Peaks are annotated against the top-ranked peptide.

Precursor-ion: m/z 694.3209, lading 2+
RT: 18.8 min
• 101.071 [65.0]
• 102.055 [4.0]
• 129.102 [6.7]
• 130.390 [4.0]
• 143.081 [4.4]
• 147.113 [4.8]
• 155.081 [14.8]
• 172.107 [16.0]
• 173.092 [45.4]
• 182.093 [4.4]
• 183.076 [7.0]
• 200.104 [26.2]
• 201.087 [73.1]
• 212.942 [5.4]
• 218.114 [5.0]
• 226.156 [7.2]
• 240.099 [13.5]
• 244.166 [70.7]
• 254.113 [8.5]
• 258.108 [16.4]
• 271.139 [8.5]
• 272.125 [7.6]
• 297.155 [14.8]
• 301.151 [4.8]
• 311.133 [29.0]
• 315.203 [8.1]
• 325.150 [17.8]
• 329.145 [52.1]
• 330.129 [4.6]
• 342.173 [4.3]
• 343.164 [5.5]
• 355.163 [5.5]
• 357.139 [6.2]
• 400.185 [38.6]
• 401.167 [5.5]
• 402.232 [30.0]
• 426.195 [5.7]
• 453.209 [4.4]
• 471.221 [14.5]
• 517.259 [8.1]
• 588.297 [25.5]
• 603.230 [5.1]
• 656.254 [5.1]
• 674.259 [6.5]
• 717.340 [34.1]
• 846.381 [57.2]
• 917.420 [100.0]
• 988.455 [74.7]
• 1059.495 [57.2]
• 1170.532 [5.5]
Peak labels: 101.07 = imm Q | 102.06 = imm E | 129.10 = y1-H2O | 143.08 = int. AA | 147.11 = y1 | 172.11 = int. QA-CO | 173.09 = a2 | 183.08 = b2-H2O | 200.10 = int. QA | 201.09 = b2 | 226.16 = y2-H2O | 240.10 = int. EQ-H2O | 244.17 = y2 | 254.11 = int. AAE-H2O | 258.11 = int. EQ | 271.14 = int. QAA | 272.13 = int. AAE | 301.15 = a3 | 311.13 = b3-H2O | 315.20 = y3 | 329.15 = b3 | 330.13 = int. AEE | 400.19 = b4 | 401.17 = int. AAEE | 402.23 = y4 | 453.21 = b5-H2O | 471.22 = b5 | 517.26 = y5 | 588.30 = y6 | 717.34 = y7 | 846.38 = y8 | 917.42 = y9 | 988.46 = y10 | 1059.50 = y11 | 1170.53 = y12-NH3
Peptide call: AEQAAAEEADSAPK
Estimated confidence: 99%
PTMs: none
Chemical formula: C56H90N16O25
Calculated monoisotopic mass: 1386.6263 Da
Precursor error: +0.7 ppm
Intensity explained: 90%
Backbone bonds with an ion: 12 of 13
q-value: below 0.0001
Neutral mass: 1386.627 Da

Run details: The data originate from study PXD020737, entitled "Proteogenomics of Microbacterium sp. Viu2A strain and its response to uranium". Taxonomy: Microbacterium sp. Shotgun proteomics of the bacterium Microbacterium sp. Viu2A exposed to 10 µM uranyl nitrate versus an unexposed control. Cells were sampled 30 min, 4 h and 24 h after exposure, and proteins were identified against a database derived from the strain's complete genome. Protease for the digest: trypsin. The spectra were recorded on Q Exactive HF.